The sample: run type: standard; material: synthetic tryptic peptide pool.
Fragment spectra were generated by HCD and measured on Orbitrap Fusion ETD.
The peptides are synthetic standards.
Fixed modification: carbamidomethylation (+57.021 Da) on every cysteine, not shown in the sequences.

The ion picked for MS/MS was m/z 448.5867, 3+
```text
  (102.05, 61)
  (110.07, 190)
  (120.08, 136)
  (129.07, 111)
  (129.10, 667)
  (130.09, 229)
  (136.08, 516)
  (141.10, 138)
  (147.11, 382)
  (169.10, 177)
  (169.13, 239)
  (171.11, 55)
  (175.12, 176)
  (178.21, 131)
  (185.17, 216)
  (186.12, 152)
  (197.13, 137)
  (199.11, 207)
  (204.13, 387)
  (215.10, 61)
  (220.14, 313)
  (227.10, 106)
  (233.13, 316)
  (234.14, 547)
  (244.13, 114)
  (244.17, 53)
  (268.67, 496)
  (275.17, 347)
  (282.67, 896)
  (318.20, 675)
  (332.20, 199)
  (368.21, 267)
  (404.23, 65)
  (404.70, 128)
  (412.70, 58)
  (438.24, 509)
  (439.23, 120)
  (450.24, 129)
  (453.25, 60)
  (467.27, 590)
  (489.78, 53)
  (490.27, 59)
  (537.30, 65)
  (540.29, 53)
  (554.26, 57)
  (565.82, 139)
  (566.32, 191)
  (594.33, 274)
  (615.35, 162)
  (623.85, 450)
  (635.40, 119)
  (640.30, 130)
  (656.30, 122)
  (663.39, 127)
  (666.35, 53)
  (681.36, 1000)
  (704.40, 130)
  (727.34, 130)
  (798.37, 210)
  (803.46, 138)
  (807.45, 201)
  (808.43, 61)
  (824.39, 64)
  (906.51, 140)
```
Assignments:
- 147.11: y(1) +K
- 204.13: y(2) +G
- 275.17: y(3) +A
- 438.24: y(4) +Y
- 537.30: y(5) +V
- 594.33: y(6) +G
- 681.36: y(7) +S
- 623.85: y(12)²⁺
- 368.21: b(3) +PNR
- 467.27: b(4) +V
- 234.14: b(4)²⁺
- 282.67: b(5)²⁺ +P
- 663.39: b(6) +V
- 332.20: b(6)²⁺
- 807.45: b(8) +SG
- 404.23: b(8)²⁺
- 906.51: b(9) +V
- 129.10: y(1)-H2O
- 130.09: y(1)-NH3
- 186.12: y(2)-H2O
- 450.24: b(4)-NH3
- 635.40: a(6)
- 129.07: internal AG
- 169.13: internal VP-CO
- 197.13: internal VP
- 244.13: internal VSG
- 136.08: imm(Y)
- 439.23: y(4) isotope
Call: PNRVPVSGVYAGK, confident
Modifications: none; Molecular formula: C60H98N18O17; Share of listed intensity explained: 62%; Backbone bonds with an ion: 11 of 12; Precursor neutral mass: 1342.738 Da